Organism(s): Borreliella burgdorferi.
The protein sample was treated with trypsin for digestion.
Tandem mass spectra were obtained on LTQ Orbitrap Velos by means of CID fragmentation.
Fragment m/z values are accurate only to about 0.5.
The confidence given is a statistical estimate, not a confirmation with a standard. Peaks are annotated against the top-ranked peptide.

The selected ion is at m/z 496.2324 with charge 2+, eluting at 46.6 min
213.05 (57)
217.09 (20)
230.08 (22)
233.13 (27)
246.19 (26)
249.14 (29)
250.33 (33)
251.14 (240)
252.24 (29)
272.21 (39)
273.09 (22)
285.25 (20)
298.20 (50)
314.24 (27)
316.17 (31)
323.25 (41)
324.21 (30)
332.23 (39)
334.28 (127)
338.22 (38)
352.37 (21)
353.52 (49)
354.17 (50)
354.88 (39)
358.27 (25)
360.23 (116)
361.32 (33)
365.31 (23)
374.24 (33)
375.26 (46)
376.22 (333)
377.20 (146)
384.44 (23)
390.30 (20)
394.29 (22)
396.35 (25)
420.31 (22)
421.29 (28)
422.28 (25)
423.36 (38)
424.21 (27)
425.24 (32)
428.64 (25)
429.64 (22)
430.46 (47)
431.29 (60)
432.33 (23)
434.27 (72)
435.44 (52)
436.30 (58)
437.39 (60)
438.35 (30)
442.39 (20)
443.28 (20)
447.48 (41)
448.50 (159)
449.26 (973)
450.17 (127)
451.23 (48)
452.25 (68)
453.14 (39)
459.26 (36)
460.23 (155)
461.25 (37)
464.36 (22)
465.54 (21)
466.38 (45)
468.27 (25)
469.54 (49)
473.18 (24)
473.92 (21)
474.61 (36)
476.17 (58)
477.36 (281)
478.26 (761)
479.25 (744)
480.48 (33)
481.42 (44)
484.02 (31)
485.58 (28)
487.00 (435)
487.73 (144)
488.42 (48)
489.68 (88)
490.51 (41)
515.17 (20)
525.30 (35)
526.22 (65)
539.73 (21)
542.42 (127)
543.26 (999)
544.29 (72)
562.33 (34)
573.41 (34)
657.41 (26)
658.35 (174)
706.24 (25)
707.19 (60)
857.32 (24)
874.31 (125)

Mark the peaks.
334.28: y3
449.26: y4
562.33: y5
543.26: b5
658.35: b6
874.31: b8
298.20: b3-H2O
525.30: b5-H2O
487.00: precursor-H2O++
450.17: y4 isotope

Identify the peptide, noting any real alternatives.
VSENIDSEV (very high)

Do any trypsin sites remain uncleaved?
Missed sites: 0.

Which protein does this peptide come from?
DNA-directed RNA polymerase subunit beta' (rpoC, O51349), residues 1369 to 1377.

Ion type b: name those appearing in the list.
b5, b6 and b8.